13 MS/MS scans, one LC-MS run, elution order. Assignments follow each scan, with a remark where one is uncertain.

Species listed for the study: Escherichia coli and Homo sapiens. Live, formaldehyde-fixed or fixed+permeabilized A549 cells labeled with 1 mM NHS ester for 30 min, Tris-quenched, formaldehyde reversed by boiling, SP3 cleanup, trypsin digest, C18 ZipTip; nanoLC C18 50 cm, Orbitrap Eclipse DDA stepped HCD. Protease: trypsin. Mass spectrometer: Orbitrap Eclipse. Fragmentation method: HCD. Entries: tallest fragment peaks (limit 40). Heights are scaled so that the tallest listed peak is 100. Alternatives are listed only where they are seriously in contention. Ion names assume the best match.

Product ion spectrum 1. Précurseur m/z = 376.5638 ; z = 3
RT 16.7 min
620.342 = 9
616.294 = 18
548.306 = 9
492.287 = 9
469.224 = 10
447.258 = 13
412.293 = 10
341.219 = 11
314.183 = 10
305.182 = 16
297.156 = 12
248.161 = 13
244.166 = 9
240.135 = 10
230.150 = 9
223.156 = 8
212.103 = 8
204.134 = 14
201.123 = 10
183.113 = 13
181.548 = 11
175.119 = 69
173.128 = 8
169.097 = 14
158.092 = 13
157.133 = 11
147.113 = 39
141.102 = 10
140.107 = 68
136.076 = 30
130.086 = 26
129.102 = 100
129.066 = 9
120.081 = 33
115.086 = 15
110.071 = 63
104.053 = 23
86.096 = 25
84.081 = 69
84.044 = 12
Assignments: y(1) 147.11, y(2) 248.16, y(3) 305.18, y(5) 447.26, y(6) 548.31, b(3) 412.29, b(6)++ 341.22, y(1)-H2O 129.10, y(1)-NH3 130.09, y(2)-H2O 230.15, Imm-K-NH3 84.08
Shortlist: {"VKK[+56.0262]PATAAGTK": 0.60, "VK[+56.0262]KPATAAGTK": 0.30}
The fragments leave the site open.

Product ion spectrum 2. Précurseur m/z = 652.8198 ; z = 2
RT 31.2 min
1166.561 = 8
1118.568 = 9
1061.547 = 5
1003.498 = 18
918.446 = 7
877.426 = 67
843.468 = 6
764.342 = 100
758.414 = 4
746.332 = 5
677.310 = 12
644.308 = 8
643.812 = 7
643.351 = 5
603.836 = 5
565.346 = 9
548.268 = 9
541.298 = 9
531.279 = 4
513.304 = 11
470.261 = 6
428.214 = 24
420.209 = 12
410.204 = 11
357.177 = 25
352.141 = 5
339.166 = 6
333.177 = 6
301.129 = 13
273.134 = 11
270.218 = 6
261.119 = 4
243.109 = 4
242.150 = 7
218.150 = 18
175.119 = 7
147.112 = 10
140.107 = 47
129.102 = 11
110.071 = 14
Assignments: y(1) 147.11, y(2) 218.15, y(3) 333.18, y(4) 420.21, y(5) 548.27, y(6) 677.31, y(7) 764.34, y(8) 877.43, y(9) 1061.55, y(9)++ 531.28, y(10) 1118.57, b(4) 428.21, b(5) 541.30, y(1)-H2O 129.10, y(7)-H2O 746.33, b(4)-H2O 410.20, a(5) 513.30, precursor-H2O++ 643.81, precursor-NH3++ 644.31, internal-GK[+56.0262] 242.15, internal-DGK[+56.0262] 357.18, internal-DGK[+56.0262]I 470.26
Shortlist: {"ADGK[+56.0262]ISEQSDAK": 0.90}

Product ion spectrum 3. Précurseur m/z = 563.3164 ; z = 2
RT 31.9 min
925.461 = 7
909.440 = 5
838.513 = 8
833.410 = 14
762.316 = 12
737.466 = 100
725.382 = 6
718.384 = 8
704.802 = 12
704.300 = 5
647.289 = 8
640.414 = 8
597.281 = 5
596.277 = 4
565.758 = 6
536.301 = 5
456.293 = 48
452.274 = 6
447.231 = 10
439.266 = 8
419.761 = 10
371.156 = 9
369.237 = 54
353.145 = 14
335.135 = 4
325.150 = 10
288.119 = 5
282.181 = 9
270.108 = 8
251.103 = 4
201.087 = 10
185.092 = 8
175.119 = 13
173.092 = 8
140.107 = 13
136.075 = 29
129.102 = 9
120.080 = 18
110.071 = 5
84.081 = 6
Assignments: y(1) 175.12, y(3) 456.29, y(4) 640.41, y(5) 737.47, y(5)++ 369.24, y(6) 838.51, y(6)++ 419.76, b(3) 288.12, y(3)-NH3 439.27, b(3)-H2O 270.11, b(4)-H2O 371.16, internal-PK[+56.0262] 282.18
Shortlist: {"EGTTPK[+56.0262]PK[+56.0262]R": 0.90}

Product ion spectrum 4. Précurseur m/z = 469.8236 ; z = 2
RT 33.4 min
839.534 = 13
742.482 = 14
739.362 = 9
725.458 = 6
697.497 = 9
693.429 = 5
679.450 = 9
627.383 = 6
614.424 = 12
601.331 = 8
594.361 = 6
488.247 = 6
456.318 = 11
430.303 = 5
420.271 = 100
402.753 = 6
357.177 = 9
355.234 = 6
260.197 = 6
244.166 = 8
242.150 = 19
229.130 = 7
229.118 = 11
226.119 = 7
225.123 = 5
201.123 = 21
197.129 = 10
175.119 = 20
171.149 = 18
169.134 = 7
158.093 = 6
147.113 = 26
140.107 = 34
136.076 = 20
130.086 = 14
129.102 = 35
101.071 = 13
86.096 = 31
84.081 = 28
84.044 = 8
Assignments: y(1) 147.11, y(2) 260.20, y(4) 456.32, y(6) 697.50, b(2) 242.15, b(3) 355.23, b(6) 679.45, y(1)-H2O 129.10, y(1)-NH3 130.09, b(2)-NH3 225.12, Imm-K-NH3 84.08, Imm-L/I 86.10
Shortlist: {"GK[+56.0262]LKPVIK": 0.85}

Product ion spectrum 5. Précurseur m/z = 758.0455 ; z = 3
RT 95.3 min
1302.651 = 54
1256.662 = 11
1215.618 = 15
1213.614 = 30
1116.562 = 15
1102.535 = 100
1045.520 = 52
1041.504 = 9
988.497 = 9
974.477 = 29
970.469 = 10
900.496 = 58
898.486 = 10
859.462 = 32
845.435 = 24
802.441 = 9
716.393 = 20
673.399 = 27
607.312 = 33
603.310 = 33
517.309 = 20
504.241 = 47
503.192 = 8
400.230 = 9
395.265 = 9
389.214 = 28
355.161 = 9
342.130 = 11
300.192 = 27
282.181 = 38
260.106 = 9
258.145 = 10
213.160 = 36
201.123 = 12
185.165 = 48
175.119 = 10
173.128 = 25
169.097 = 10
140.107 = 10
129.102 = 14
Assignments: y(1) 175.12, y(4) 517.31, y(6) 673.40, y(7) 802.44, y(8) 859.46, y(9) 988.50, y(10) 1045.52, y(11) 1116.56, y(12) 1213.61, y(12)++ 607.31, b(10)-H2O 970.47, b(11)-H2O 1041.50, internal-GVT 258.15, internal-PAGE 355.16
Shortlist: {"MLAAK[+56.0262]SADGSAPAGEGEGVTLQR": 0.35}

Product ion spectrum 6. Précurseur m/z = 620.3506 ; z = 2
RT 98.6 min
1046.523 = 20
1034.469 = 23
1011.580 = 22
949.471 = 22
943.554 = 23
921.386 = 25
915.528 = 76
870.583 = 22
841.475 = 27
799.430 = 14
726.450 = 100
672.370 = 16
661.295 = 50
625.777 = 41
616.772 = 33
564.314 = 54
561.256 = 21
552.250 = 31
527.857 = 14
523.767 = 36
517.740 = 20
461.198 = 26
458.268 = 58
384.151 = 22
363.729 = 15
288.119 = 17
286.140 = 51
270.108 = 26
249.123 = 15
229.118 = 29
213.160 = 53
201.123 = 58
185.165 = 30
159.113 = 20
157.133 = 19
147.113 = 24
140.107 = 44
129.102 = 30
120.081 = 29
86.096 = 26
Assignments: y(1) 147.11, y(6) 726.45, y(6)++ 363.73, y(7) 841.48, y(9) 1011.58, b(2) 229.12, b(3) 286.14, y(1)-H2O 129.10, a(2) 201.12, internal-DPG 270.11, Imm-L/I 86.10
Shortlist: {"DLGLDPGK[+56.0262]QIK": 0.90}

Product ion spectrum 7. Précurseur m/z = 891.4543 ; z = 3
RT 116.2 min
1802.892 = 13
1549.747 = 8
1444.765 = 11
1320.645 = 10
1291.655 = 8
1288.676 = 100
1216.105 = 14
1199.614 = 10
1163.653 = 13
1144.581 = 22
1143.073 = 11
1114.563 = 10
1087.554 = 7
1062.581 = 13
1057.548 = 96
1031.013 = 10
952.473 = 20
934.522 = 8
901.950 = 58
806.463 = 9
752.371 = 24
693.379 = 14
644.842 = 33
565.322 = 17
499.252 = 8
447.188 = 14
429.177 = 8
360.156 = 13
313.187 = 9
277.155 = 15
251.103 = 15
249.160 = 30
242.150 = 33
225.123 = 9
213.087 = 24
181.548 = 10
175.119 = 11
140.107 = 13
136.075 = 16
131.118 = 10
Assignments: y(1) 175.12, y(5) 565.32, y(6) 693.38, y(7) 806.46, y(8) 934.52, y(10) 1062.58, y(12) 1288.68, y(12)++ 644.84, y(14) 1444.77, y(19)++ 1031.01, y(20)++ 1087.55, y(23)++ 1216.11, b(2) 242.15, b(3) 313.19, b(5) 499.25, y(21)-H2O++ 1143.07, b(2)-NH3 225.12
Shortlist: {"IQAGEIGEMK[+56.0262]DGVPEGAQLQGPVHR": 0.80}

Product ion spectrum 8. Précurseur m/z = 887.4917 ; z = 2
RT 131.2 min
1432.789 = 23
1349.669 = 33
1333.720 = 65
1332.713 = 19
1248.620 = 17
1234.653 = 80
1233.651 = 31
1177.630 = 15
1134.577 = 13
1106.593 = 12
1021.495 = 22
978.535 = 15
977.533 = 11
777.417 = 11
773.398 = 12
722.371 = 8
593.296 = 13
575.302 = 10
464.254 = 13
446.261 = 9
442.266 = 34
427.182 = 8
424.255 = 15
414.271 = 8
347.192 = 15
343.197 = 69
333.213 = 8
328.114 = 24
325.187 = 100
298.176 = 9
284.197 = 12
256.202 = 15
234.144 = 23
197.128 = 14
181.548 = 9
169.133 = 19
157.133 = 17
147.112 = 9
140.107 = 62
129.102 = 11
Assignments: y(1) 147.11, y(2) 234.14, y(3) 333.21, y(4) 464.25, y(5) 593.30, y(6) 777.42, y(8) 977.53, y(11) 1233.65, y(12) 1332.71, b(3) 343.20, b(4) 442.27, y(1)-H2O 129.10, b(3)-H2O 325.19, b(4)-H2O 424.26, a(4) 414.27
Shortlist: {"GTK[+56.0262]VVGAQSLK[+56.0262]EMVSK": 0.85}

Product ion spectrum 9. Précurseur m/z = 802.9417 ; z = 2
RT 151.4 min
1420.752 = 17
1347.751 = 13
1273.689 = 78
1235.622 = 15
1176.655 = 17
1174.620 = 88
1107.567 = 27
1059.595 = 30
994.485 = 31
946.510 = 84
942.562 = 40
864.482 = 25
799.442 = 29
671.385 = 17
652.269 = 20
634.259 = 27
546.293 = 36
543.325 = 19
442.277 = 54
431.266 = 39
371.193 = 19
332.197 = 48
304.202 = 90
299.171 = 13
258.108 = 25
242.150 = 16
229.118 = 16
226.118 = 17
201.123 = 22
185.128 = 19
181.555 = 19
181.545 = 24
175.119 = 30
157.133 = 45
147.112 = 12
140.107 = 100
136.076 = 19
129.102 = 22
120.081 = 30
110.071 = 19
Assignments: y(1) 175.12, y(4) 442.28, y(5) 543.33, y(6) 671.39, y(7) 799.44, y(8) 946.51, y(9) 1059.60, y(10) 1174.62, y(11) 1273.69, y(12) 1420.75, b(2) 332.20, b(3) 431.27, b(4) 546.29, a(1) 157.13, a(2) 304.20, internal-DI-CO 201.12, internal-DI 229.12, Imm-F 120.08
Shortlist: {"K[+56.0262]FVDIFQQTPLGR": 0.85, "[+56.0262]-KFVDIFQQTPLGR": 0.05}
The fragments leave the site open.

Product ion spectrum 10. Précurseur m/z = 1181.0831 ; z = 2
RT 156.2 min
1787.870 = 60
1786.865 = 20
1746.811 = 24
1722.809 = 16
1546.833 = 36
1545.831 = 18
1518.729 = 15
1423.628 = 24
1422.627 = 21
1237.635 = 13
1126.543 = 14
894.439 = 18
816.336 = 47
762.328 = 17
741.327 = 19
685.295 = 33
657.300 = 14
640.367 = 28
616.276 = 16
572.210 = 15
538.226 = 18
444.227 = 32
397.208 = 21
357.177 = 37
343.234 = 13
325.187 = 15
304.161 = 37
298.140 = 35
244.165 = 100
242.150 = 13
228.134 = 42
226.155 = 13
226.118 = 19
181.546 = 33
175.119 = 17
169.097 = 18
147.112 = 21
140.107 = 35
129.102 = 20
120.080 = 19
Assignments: nothing assigned
Shortlist: unassigned

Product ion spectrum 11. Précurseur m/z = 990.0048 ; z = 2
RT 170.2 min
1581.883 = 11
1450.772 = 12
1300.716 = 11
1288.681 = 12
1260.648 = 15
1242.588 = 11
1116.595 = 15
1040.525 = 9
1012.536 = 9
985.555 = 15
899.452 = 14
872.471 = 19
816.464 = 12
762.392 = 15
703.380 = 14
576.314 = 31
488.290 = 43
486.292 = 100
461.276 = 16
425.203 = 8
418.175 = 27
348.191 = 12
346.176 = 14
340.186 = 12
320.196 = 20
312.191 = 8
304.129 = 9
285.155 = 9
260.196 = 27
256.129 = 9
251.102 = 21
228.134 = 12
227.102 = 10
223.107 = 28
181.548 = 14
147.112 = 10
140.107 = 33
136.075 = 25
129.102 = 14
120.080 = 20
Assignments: y(1) 147.11, y(2) 260.20, y(4) 486.29, y(8) 872.47, y(9) 985.56, y(10) 1116.60, y(11) 1300.72, y(1)-H2O 129.10, b(3)-H2O 256.13, internal-IPE 340.19, Imm-F 120.08
Shortlist: {"VSSFEEK[+56.0262]MISDAIPELK": 0.40}

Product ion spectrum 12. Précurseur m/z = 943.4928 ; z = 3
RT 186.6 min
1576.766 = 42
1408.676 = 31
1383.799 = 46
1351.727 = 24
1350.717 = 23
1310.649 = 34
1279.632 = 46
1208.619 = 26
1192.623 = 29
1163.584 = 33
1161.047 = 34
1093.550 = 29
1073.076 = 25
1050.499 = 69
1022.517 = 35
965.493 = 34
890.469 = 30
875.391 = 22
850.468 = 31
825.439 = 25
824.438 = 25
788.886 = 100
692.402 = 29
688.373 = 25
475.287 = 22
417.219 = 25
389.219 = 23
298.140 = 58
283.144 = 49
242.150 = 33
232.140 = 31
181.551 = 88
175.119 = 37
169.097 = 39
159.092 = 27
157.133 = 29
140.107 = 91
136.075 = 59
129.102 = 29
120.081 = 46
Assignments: y(1) 175.12, y(3) 417.22, y(6) 688.37, y(8) 890.47, y(9) 1050.50, y(10) 1163.58, y(11) 1310.65, b(2) 242.15, b(14)-H2O++ 824.44, Imm-F 120.08, Imm-Y 136.08
Shortlist: {"[+57.0215]-AISEQTGKELLYKFIC[+57.0215]TTSAIQNR": 0.20, "AISEQTGK[+57.0215]ELLYKFIC[+57.0215]TTSAIQNR": 0.10, "AISEQTGKELLYK[+57.0215]FIC[+57.0215]TTSAIQNR": 0.05}
The fragments leave the site open.

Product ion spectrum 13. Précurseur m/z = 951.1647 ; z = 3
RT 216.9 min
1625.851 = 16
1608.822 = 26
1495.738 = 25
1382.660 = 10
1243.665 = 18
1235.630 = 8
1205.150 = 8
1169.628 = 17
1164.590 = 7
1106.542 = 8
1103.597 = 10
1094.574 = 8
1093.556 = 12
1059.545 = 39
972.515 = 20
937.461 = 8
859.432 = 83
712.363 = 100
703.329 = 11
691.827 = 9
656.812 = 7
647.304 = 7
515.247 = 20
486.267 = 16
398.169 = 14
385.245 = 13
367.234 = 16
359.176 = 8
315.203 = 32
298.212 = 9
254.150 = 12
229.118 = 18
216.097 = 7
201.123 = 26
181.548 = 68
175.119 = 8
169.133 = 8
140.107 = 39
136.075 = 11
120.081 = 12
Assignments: y(3) 315.20, y(5) 486.27, y(7) 712.36, y(8) 859.43, y(9) 972.52, y(10) 1059.55, y(11) 1243.67, y(19)++ 1103.60, b(2) 229.12, b(5) 515.25, b(12) 1382.66, b(12)++ 691.83, b(13) 1495.74, b(14) 1608.82, b(11)-H2O++ 647.30, a(2) 201.12, internal-SQ 216.10, internal-IK[+56.0262] 298.21, internal-IK[+56.0262]S-H2O 367.23, internal-IK[+56.0262]S 385.25, internal-PEGN 398.17, Imm-F 120.08
Shortlist: {"DLSQAMWK[+56.0262]ASHALIK[+56.0262]SLFPEGNPAK": 0.85}